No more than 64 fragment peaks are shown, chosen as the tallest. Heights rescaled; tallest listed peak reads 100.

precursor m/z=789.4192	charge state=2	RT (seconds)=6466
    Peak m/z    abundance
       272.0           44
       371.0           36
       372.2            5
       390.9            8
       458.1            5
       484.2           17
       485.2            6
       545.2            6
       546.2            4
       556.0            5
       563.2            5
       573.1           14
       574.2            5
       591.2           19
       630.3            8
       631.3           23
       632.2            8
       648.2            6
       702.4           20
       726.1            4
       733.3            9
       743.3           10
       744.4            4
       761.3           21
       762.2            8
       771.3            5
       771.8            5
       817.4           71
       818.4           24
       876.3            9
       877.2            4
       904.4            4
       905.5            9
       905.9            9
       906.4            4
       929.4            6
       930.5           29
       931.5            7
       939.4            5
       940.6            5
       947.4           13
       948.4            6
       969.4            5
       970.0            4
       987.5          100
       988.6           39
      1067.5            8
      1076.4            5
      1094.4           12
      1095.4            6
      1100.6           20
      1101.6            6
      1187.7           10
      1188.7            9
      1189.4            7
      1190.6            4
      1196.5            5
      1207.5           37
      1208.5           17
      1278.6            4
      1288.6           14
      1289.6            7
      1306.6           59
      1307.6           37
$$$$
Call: AGFDSLGIDAFLVPR, probability 99%
Mass error: -0.7 ppm; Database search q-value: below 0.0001; Precursor neutral mass: 1576.824 Da; Residues the ladder does not order: A1-D4, P14-R15
Fragment ions:
| m/z | ion |
|---|---|
| 272.0 | y2 |
| 371.0 | y3 |
| 372.2 | y3 isotope |
| 484.2 | y4 |
| 485.2 | y4 isotope |
| 563.2 | a6 |
| 573.1 | b6-H2O |
| 591.2 | b6 |
| 630.3 | b7-H2O |
| 631.3 | y5 |
| 632.2 | y5 isotope |
| 648.2 | b7 |
| 702.4 | y6 |
| 733.3 | a8 |
| 743.3 | b8-H2O |
| 744.4 | b8-H2O isotope |
| 761.3 | b8 |
| 762.2 | b8 isotope |
| 817.4 | y7 |
| 818.4 | y7 isotope |
| 876.3 | b9 |
| 877.2 | b9 isotope |
| 929.4 | b10-H2O |
| 930.5 | y8 |
| 931.5 | y8 isotope |
| 947.4 | b10 |
| 948.4 | b10 isotope |
| 969.4 | y9-H2O |
| 987.5 | y9 |
| 988.6 | y9 isotope |
| 1076.4 | b11-H2O |
| 1094.4 | b11 |
| 1095.4 | b11 isotope |
| 1100.6 | y10 |
| 1101.6 | y10 isotope |
| 1187.7 | y11 |
| 1188.7 | y11 isotope |
| 1207.5 | b12 |
| 1208.5 | b12 isotope |
| 1278.6 | a13 |
| 1288.6 | b13-H2O |
| 1306.6 | b13 |
| 1307.6 | b13 isotope |

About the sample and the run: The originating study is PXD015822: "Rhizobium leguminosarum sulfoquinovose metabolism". Species of origin: Rhizobium cf. leguminosarum. Conditions of this sample: material: whole cell lysate; treatment: sulfoquinovose. Proteins were subjected to digestion with trypsin. MS/MS on LTQ Orbitrap Elite, fragmentation by CID. The fragment scans are low resolution (about ±0.5 m/z).